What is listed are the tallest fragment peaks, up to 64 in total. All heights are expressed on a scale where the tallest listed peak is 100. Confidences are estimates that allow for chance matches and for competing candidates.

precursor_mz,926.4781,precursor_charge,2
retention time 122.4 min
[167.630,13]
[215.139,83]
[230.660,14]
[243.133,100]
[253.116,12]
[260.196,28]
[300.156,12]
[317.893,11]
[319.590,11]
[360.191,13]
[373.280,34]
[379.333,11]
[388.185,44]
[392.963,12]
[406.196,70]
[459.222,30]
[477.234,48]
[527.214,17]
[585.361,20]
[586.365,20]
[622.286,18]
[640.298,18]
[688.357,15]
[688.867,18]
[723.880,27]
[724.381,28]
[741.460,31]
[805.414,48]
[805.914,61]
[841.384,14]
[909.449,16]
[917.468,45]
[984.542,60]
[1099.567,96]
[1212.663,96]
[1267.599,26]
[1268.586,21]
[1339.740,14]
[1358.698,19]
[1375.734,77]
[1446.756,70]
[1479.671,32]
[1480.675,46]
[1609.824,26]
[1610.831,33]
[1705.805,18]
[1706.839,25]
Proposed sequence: ELYAYLDNERPDILK
Confidence in the match: near certain, 99%
Formula: C84H130N20O27 | Mass error: +0.1 ppm | Matched intensity: 83% | From protein: ATP synthase subunit alpha (atpA, O66907) | Protein positions: 460-474
Explained peaks:
| m/z | ion |
|---|---|
| 215.139 | a2 |
| 243.133 | b2 |
| 260.196 | y2 |
| 373.280 | y3 |
| 388.185 | b3-H2O |
| 406.196 | b3 |
| 459.222 | b4-H2O |
| 477.234 | b4 |
| 585.361 | y5 |
| 622.286 | b5-H2O |
| 640.298 | b5 |
| 688.357 | y11++ |
| 723.880 | y12++ |
| 724.381 | y12++ M+1 |
| 741.460 | y6 |
| 805.414 | y13++ |
| 805.914 | y13++ M+1 |
| 917.468 | p-H2O++ |
| 984.542 | y8 |
| 1099.567 | y9 |
| 1212.663 | y10 |
| 1267.599 | b10 |
| 1358.698 | y11-NH3 |
| 1375.734 | y11 |
| 1446.756 | y12 |
| 1479.671 | b12 |
| 1480.675 | b12 M+1 |
| 1609.824 | y13 |
| 1610.831 | y13 M+1 |

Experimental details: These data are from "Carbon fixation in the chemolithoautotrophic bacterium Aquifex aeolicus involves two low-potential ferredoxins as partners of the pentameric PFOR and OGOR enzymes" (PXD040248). The sample was obtained from Aquifex aeolicus. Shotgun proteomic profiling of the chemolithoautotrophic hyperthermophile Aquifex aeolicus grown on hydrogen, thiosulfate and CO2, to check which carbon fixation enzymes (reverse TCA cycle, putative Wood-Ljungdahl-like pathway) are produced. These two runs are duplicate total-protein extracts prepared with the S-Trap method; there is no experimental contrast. Sample details: strain: VF5; material: cells; medium: SME mineral medium with thiosulfate under H2/CO2; time: late exponential phase; extract: total protein extract (5% SDS), S-Trap digestion. The proteins underwent trypsin digestion. Fragmentation: HCD; instrument: Q Exactive.